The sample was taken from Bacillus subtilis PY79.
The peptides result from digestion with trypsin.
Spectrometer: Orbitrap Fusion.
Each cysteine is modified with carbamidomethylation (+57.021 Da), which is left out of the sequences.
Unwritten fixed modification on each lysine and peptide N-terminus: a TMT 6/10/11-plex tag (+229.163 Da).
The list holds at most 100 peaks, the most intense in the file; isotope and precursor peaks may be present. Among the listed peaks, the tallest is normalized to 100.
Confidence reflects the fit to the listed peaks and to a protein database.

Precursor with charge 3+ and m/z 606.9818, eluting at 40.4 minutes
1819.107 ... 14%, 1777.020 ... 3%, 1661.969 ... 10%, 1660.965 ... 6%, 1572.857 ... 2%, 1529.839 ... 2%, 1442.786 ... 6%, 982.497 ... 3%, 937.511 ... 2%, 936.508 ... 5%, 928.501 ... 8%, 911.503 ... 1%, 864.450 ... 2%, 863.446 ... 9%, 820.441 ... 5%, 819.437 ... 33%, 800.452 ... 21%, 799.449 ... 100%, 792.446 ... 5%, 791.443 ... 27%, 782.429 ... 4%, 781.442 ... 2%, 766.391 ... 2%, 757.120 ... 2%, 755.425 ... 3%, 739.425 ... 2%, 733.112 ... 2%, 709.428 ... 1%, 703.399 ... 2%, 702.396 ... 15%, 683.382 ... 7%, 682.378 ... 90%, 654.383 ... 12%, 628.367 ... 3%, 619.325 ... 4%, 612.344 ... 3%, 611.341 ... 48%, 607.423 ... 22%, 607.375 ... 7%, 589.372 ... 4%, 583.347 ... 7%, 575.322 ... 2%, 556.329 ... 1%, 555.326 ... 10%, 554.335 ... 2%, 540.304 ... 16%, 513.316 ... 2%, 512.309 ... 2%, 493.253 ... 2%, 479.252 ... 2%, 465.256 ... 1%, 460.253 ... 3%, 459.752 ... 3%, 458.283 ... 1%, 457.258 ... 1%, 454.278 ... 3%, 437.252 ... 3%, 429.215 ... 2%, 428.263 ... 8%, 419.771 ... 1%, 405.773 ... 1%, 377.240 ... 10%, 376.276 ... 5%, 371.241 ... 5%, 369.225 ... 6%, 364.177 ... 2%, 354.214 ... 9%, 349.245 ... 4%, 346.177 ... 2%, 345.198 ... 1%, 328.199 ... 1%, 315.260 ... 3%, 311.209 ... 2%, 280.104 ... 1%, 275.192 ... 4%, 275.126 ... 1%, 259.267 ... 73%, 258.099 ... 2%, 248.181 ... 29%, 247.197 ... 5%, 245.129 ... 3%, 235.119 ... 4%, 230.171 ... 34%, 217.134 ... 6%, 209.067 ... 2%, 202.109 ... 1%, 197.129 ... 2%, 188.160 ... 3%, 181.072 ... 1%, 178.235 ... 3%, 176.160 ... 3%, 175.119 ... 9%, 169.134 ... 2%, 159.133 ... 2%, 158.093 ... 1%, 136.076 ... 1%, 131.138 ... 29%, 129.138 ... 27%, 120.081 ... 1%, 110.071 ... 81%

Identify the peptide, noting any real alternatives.
FYAAHHPFTM(+15.99)PVR 99%

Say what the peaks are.
mz,ion
799.449,y7-CH4SO
682.378,b4
110.071,immonium H
611.341,b3
230.171,intact tag
819.437,b5
131.138,reporter ion
791.443,a5
129.138,reporter ion
800.452,y7-CH4SO M+1
540.304,b2
702.396,y6-CH4SO
654.383,a4
555.326,y5-CH4SO
377.240,b1
863.446,y7
175.119,y1
354.214,y3-NH3
683.382,b4 M+1
583.347,a3
217.134,int PF-CO
371.241,y3
820.441,b5 M+1
792.446,a5 M+1
936.508,y8-CH4SO
349.245,a1
619.325,y5
235.119,int HP
245.129,int PF
612.344,b3 M+1
982.497,y8-H2O
454.278,y4-CH4SO
864.450,y7 M+1
766.391,y6
346.177,int PFT
512.309,a2
197.129,int PV
169.134,int PV-CO
703.399,y6-CH4SO M+1
937.511,y8-CH4SO M+1
120.081,immonium F
136.076,immonium Y
275.126,int HH
158.093,y1-NH3
556.329,y5-CH4SO M+1

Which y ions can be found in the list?
y1, y3, y5, y6 and y7.

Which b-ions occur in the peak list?
b1, b2, b3, b4 and b5.